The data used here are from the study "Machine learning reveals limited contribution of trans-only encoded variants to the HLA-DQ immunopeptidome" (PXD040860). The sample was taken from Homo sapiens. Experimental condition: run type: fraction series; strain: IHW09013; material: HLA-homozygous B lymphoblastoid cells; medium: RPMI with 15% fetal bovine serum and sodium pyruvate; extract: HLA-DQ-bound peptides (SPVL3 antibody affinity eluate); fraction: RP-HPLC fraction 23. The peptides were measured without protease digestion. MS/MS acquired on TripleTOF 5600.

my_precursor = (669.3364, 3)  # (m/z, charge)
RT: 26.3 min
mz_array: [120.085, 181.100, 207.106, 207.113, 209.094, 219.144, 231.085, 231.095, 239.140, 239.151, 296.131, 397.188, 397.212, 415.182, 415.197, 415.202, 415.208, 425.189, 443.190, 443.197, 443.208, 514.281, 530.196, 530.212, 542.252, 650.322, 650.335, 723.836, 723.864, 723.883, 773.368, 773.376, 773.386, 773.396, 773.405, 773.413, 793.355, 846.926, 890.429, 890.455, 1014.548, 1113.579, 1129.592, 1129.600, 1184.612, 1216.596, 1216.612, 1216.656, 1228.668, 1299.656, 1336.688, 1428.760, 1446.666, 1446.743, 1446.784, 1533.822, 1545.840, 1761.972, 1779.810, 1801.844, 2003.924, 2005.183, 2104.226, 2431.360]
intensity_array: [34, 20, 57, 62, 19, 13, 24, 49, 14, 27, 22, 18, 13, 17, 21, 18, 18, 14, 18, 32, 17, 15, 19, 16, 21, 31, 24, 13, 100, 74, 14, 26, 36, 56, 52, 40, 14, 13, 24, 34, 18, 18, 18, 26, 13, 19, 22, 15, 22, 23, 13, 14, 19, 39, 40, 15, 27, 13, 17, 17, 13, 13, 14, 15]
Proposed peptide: EPSFVFADVIRKSPDSPD
Confidence: high
Elemental formula: C90H136N22O30
Precursor mass error: +4.0 ppm
Explained intensity: 27%
Bond coverage: 8 of 17
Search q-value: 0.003
Species: Homo sapiens
Neutral mass: 2004.987 Da
Peak identities: 231.10 is y2, 530.21 is y5, 1113.58 is y10, 1299.66 is y12, 650.34 is y12²⁺, 1446.74 is y13, 723.86 is y13²⁺, 773.40 is y14²⁺, 846.93 is y15²⁺, 890.46 is y16²⁺, 209.09 is b2-H2O, 443.19 is b4-H2O, 542.25 is b5-H2O